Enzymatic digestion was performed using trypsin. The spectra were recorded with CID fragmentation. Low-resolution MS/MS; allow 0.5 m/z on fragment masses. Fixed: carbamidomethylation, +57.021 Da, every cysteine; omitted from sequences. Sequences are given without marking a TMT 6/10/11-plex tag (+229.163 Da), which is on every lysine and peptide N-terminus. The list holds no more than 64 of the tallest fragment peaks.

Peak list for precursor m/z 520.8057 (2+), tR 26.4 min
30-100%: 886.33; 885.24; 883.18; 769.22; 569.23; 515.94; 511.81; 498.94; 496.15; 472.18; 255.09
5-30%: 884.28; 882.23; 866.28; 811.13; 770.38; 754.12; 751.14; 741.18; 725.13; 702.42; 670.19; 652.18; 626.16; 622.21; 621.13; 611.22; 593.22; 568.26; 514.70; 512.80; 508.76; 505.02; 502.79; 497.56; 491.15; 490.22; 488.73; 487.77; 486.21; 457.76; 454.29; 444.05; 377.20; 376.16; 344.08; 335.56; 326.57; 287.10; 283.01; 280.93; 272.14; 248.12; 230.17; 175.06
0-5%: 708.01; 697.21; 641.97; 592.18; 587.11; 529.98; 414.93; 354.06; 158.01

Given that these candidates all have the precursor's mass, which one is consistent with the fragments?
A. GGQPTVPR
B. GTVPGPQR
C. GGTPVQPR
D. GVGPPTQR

Select A (GGQPTVPR). Count of matched b and y ions: 11 for A, 5 for B, 9 for C and 4 for D.

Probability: 99%
Assigned peaks:
769.22	b6
511.81	p-H2O++
472.18	y4 or b3
255.09	y2-NH3
569.23	y5
670.19	b5
272.14	y2
652.18	b5-H2O
175.06	y1
444.05	a3
770.38	b6 isotope
866.28	b7
344.08	b2
287.10	b1
697.21	y6
158.01	y1-NH3
354.06	y3-NH3